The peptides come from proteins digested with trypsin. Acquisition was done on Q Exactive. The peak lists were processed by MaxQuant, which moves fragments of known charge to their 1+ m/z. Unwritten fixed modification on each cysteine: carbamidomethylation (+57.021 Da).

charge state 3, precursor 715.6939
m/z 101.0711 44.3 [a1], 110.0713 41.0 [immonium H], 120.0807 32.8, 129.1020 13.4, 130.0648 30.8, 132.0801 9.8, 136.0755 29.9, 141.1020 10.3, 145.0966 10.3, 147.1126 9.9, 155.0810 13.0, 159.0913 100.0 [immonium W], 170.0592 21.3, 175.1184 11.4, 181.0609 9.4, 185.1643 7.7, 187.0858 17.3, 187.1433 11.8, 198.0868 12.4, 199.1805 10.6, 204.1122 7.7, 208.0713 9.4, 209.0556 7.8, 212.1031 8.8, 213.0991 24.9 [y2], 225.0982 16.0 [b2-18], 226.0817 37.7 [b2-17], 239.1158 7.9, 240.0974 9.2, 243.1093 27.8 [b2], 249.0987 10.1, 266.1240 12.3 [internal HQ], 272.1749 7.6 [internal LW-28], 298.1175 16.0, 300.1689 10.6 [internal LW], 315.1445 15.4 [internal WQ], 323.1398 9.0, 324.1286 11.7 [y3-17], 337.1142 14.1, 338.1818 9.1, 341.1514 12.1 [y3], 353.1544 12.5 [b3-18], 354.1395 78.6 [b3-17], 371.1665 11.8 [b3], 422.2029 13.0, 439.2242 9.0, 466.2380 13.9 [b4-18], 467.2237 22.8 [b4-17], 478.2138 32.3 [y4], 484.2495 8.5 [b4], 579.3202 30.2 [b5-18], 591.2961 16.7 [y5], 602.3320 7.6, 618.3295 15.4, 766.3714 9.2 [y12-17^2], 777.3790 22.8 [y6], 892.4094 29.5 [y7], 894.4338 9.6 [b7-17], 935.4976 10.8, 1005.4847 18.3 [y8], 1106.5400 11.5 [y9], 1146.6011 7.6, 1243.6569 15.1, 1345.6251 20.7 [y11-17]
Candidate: QNQLLWQQTLDWLHQHG (secure, 99%)
Modifications: none | Molecular formula: C97H141N29O27 | Theoretical neutral mass: 2144.0552 Da | Explained intensity: 61% | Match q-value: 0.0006 | Order not fixed by the main ion series: Q1-N2, L5-Q8, H16-G17